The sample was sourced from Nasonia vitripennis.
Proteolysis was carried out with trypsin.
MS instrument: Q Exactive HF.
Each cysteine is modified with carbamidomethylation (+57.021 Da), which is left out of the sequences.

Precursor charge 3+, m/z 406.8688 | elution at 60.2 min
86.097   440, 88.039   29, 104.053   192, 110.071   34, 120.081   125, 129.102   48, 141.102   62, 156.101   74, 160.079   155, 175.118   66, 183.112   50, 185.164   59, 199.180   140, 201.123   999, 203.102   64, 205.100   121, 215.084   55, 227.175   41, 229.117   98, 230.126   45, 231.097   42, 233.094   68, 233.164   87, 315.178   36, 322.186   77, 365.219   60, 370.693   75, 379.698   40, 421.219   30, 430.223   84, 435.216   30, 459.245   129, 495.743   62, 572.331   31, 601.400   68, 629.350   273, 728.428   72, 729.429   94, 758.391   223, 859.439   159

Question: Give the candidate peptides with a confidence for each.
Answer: DIMTEGLHFR - 0.99

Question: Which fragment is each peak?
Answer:
  86.10 immonium L/I
  88.04 a1
  104.05 immonium M
  110.07 immonium H
  120.08 immonium F
  175.12 y1
  201.12 a2
  203.10 int(TE-28)
  205.10 int(MT-28)
  215.08 int(MT-18)
  229.12 b2
  230.13 y3(2+)
  231.10 int(TE)
  233.09 int(MT)
  315.18 y5(2+)
  322.19 y2
  370.69 y6-18(2+)
  379.70 y6(2+)
  421.22 y7-18(2+)
  430.22 y7(2+)
  459.25 y3
  495.74 y8(2+)
  572.33 y4
  629.35 y5
  758.39 y6
  859.44 y7